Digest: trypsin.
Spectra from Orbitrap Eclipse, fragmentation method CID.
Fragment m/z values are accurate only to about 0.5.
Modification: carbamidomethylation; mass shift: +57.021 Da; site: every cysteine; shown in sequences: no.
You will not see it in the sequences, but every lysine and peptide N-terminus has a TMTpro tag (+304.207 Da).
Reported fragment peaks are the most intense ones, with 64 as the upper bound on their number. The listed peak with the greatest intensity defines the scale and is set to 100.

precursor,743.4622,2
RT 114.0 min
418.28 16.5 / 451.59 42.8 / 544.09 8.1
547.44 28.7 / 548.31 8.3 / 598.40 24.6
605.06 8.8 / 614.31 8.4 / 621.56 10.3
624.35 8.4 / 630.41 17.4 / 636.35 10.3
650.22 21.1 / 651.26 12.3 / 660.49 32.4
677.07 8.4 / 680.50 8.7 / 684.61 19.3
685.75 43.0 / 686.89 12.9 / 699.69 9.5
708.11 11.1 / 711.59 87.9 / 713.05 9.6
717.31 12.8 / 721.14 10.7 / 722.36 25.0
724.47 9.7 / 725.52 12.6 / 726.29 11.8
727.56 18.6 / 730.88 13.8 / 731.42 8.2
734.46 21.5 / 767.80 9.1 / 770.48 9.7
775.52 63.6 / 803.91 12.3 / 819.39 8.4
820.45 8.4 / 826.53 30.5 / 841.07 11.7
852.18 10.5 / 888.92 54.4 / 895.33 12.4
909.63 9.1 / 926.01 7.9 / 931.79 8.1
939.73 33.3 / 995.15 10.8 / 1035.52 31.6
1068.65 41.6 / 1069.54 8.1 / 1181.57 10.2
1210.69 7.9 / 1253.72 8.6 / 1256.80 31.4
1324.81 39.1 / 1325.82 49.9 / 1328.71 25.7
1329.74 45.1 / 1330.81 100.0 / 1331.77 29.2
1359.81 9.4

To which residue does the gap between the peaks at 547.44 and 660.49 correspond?
The two peaks differ by 113.05; this matches leucine or isoleucine (L/I), residue mass 113.08.

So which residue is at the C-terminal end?
Lysine (K).

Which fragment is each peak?
418.28 -> b1, 451.59 -> y1, 547.44 -> b2, 548.31 -> b2+i, 598.40 -> y2, 660.49 -> b3, 711.59 -> y3, 734.46 -> precursor-H2O^2, 775.52 -> b4, 826.53 -> y4, 939.73 -> y5, 1035.52 -> b6, 1068.65 -> y6, 1069.54 -> y6+i

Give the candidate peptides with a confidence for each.
1. LEIDLFK 0.99

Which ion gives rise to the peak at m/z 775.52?
m/z 775.52: b4, the first 4 residues (LEID), charge 1+.

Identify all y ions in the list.
y1, y2, y3, y4, y5 and y6.